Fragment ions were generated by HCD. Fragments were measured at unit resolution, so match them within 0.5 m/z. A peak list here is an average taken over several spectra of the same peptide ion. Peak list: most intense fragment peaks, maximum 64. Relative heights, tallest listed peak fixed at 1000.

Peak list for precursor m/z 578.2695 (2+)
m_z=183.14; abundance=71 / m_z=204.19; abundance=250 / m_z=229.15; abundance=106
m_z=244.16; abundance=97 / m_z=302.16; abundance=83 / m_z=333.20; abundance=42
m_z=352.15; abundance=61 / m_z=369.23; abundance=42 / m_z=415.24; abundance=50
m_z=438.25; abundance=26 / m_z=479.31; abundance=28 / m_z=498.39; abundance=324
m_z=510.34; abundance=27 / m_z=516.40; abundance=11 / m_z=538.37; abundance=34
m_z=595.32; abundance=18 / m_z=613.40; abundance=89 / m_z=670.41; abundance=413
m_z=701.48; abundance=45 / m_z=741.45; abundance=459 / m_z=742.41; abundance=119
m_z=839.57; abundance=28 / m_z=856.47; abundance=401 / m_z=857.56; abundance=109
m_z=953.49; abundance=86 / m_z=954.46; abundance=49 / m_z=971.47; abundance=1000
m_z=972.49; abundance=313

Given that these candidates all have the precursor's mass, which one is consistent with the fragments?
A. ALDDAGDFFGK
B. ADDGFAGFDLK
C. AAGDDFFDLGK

The answer is A. Ion matches (b and y): 8 for A, 1 for B and 2 for C.

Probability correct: 0.99
Fragment ions:
* 204.19 = y2
* 333.20 = y3-H2O
* 415.24 = b4
* 498.39 = y4
* 595.32 = y5-H2O
* 613.40 = y5
* 670.41 = y6
* 741.45 = y7
* 742.41 = y7 isotope
* 839.57 = y8-NH3
* 856.47 = y8
* 857.56 = y8 isotope
* 953.49 = y9-H2O
* 971.47 = y9
* 972.49 = y9 isotope